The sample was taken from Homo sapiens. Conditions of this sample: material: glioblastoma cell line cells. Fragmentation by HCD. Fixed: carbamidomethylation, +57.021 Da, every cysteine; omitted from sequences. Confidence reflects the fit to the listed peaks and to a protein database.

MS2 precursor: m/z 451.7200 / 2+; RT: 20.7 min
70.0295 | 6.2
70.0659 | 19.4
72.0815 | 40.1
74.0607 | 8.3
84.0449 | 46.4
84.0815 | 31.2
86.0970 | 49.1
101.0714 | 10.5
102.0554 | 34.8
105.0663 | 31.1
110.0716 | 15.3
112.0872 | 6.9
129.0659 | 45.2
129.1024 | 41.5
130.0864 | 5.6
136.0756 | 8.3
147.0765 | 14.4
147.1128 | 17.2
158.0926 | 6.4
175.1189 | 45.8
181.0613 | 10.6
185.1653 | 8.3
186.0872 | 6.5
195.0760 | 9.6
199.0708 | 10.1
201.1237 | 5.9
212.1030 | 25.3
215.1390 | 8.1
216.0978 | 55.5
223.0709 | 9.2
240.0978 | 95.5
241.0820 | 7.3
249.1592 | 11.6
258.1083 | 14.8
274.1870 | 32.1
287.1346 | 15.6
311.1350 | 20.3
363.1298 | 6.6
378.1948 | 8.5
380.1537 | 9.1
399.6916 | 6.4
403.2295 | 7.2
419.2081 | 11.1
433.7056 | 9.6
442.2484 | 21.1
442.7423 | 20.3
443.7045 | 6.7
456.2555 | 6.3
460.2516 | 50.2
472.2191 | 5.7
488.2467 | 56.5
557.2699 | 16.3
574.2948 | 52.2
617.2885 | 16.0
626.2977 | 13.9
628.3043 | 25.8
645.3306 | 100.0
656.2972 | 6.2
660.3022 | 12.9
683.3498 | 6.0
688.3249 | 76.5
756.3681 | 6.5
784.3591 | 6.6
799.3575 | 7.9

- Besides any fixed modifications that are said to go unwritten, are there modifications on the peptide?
  No, none to report.

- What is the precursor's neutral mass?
  Taking the proton mass 1.00728 off the m/z and then multiplying by 2 gives 901.425 Da.

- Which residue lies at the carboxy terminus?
  Residue: arginine (R).

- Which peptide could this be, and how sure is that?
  {"EQANGEVR": "99%"}

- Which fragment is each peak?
  72.08 = V immonium, 84.04 = E-H2O immonium, 101.07 = Q immonium, 102.06 = a1+, 112.09 = R-NH3 immonium, 158.09 = y1-NH3+, 175.12 = y1+, 186.09 = int(AN), 240.10 = b2-H2O+, 241.08 = b2-NH3+, 258.11 = b2+, 274.19 = y2+, 311.14 = b3-H2O+, 378.19 = y7-H2O++, 403.23 = y3+, 460.25 = y4+, 557.27 = y5-NH3+, 574.29 = y5+, 628.30 = y6-NH3+, 645.33 = y6+, 756.37 = y7-NH3+